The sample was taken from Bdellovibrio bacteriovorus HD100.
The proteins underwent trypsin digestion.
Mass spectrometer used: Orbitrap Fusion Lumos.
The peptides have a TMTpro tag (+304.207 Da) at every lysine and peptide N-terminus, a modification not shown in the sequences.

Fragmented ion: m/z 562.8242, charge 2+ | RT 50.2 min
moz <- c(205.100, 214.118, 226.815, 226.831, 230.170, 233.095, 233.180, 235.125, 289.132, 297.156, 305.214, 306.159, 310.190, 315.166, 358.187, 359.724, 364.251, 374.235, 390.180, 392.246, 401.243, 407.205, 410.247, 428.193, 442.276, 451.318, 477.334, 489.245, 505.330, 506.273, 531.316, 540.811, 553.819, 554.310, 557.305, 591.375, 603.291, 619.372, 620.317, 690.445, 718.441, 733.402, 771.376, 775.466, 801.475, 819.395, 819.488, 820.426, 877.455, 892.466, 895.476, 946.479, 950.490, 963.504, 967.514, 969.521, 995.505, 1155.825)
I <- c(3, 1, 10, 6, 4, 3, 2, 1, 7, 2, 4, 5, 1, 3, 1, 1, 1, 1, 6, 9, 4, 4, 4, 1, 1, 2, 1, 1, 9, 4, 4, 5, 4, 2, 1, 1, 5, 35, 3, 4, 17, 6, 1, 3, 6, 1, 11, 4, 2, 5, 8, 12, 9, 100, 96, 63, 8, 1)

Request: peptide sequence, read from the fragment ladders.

A precursor at m/z 562.8242 with charge 2+ means a neutral mass of 1123.634 Da.

The y ions, taken from the C-terminus, build up from water plus a proton (19.018):
y2 306.159: +287.141 = a gap consistent with M + R, or T + W
y3 407.205: +101.046 = T
y4 506.273: +99.068 = V
y5 620.317: +114.044 = N
y6 733.402: +113.085 = L/I
MH+ - last y ion: 391.24 = S with the terminal +304.21

In the b series, reading runs from the N-terminus and begins at a proton (1.007):
b1 392.246: +391.239 = S with the terminal +304.21
b2 505.330: +113.084 = L/I
b3 619.372: +114.042 = N
b4 718.441: +99.069 = V
b5 819.488: +101.047 = T
Mass difference, last b ion to MH+ minus H2O: 287.14 = a gap consistent with M + R, or T + W

These singly charged ions give only part of the sequence: SLNVT<gap 287.141>. Mass does not tell L from I, so L stands for either.

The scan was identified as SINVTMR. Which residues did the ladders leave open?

- MR: calculated 287.142, observed 287.141
The peptide's calculated mass is 1123.634 Da.

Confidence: 99%
Interpreted peaks: y2 = 306.16; y3 = 407.21; y4 = 506.27; y5 = 620.32; y6 = 733.40; b1 = 392.25; b2 = 505.33; b3 = 619.37; b4 = 718.44; b5 = 819.49; y2-NH3 = 289.13; y3-NH3 = 390.18; y4-NH3 = 489.25; y5-NH3 = 603.29; b5-H2O = 801.48; a1 = 364.25; a2 = 477.33; a3 = 591.38; a4 = 690.45; precursor-H2O^2+ = 553.82; precursor-NH3^2+ = 554.31; internal NVT-H2O = 297.16; internal NVT = 315.17; whole tag = 305.21